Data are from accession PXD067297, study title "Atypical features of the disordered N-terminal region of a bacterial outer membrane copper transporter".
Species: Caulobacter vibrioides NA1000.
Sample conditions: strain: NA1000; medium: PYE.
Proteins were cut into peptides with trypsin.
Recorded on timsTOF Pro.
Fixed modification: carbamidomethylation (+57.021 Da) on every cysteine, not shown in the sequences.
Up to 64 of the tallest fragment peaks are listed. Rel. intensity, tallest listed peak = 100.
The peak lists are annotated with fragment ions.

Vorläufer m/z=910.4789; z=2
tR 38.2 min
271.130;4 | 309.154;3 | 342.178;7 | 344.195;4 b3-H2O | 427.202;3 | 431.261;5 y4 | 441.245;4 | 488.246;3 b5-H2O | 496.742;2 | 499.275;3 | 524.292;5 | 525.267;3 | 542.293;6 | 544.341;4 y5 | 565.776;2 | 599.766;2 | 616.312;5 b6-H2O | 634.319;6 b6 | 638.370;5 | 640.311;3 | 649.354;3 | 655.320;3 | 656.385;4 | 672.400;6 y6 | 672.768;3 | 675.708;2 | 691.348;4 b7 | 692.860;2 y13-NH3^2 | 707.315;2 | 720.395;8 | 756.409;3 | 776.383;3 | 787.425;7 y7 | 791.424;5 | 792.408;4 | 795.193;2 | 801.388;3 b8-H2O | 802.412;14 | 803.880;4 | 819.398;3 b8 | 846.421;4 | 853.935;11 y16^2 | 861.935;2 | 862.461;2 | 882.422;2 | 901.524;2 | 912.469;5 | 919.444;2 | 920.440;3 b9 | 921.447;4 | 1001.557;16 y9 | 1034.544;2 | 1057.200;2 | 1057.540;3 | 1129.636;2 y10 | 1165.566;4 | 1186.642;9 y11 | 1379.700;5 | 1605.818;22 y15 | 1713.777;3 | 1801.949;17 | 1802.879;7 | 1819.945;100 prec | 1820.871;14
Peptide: LTFGSQGQTLDQLNVAK
Certainty: near certain, 99%
Alternatives: none
Modifications: none | Matched intensity: 53% | Bonds covered: 10 of 16 | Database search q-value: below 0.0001 | Precursor neutral mass: 1818.943 Da | Order not fixed by the main ion series: F3-Q6, N14-K17